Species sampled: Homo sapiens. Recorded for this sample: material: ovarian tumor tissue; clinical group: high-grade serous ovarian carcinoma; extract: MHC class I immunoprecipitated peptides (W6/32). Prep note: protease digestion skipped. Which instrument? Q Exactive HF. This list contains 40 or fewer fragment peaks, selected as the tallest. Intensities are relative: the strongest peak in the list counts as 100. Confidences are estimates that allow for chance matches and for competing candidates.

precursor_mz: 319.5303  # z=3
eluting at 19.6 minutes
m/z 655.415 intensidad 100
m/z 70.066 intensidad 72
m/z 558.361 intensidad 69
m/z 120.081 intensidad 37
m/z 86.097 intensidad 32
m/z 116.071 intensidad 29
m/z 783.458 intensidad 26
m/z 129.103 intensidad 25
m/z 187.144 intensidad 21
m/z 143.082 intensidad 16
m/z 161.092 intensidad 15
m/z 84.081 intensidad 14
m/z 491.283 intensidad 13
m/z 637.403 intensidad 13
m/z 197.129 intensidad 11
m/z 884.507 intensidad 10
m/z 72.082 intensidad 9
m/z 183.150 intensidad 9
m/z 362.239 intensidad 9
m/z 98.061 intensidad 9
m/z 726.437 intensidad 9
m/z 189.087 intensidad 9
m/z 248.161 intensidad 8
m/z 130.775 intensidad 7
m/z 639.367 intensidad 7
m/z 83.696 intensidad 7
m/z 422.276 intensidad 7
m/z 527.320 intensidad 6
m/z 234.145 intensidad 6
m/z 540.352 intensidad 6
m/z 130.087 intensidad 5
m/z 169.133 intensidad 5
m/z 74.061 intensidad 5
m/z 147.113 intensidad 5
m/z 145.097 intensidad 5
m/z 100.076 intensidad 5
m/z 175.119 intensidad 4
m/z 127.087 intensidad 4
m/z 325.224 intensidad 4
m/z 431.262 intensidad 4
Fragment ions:
| m/z | ion |
|---|---|
| 147.11 | y1 +K |
| 74.06 | y1 2+ |
| 234.15 | y2 +S |
| 362.24 | y3 +K |
| 558.36 | y5 +PV |
| 655.42 | y6 +P |
| 189.09 | b2 +ST |
| 129.10 | y1-H2O |
| 130.09 | y1-NH3 |
| 540.35 | y5-H2O |
| 637.40 | y6-H2O |
| 161.09 | a2 |
| 169.13 | int. PV-CO |
| 197.13 | int. PV |
| 325.22 | int. PVK |
| 422.28 | int. PPVK |
| 70.07 | imm P |
| 72.08 | imm V |
| 84.08 | imm K-NH3 |
| 86.10 | imm L/I |
Potential peptides:
* STLPPVKSK (0.99)
Modifications: none
Molecular formula: C43H77N11O13
Matched intensity: 64%
From protein: Brefeldin A-inhibited guanine nucleotide-exchange protein 1 (ARFGEF1, Q9Y6D6)
Position in protein: 63-71
Measured neutral mass: 955.569 Da